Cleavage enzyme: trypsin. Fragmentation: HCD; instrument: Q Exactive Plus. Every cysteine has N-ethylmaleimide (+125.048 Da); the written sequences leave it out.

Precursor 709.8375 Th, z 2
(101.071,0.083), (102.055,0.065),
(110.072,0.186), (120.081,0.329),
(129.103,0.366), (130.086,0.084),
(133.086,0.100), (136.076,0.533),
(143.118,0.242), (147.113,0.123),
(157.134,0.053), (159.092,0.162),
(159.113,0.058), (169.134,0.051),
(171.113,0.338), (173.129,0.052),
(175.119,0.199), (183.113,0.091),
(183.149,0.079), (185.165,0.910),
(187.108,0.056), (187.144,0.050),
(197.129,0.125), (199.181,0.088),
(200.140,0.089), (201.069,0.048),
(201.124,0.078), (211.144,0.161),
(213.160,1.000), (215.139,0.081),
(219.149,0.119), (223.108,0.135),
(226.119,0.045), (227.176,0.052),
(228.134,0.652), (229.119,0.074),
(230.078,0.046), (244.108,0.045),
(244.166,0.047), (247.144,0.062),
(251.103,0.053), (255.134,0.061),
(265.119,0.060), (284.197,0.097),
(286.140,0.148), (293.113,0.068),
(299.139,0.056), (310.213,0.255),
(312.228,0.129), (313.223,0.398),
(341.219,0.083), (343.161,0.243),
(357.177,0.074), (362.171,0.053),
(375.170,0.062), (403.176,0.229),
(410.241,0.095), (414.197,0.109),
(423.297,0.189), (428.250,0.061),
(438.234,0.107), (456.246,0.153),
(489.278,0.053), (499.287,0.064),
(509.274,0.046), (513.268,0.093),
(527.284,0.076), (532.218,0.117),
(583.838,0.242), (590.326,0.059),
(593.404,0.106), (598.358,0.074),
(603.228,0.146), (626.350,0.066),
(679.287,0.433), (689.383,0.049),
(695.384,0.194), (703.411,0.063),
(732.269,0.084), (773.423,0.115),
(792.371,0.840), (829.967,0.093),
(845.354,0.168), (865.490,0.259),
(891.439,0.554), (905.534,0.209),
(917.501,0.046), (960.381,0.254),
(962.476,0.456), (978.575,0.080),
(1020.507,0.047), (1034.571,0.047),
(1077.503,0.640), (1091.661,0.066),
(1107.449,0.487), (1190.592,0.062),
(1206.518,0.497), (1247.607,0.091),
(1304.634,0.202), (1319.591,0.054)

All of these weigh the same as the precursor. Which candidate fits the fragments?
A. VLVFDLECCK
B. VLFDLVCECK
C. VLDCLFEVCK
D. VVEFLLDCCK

A
Ion types: b and y; matched: 11 for A, 6 for B, 5 for C and 4 for D.

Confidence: very strong, 99%
What each peak is:
- 213.160: b2
- 185.165: a2
- 1206.518: y8
- 1107.449: y7
- 129.103: y1-18
- 120.081: imm. F
- 960.381: y6
- 845.354: y5
- 603.228: y3
- 312.228: b3
- 147.113: y1
- 130.086: y1-17
- 732.269: y4
- 102.055: imm. E
- 375.170: y2
- 1319.591: y9
- 362.171: internal VFD
Apparently also in the isolation window: LGGLDAVLFECR/2 at m/z 709.36, with b2 171.113, y1 175.119, b3 228.134, b4 341.219, y2 403.176, b5 456.246, b6 527.284, y3 532.218, b7 626.350, y4 679.287, y5 792.371, y6 891.439, y7 962.476, y8 1077.503, y9 1190.592, y10 1247.607, y11 1304.634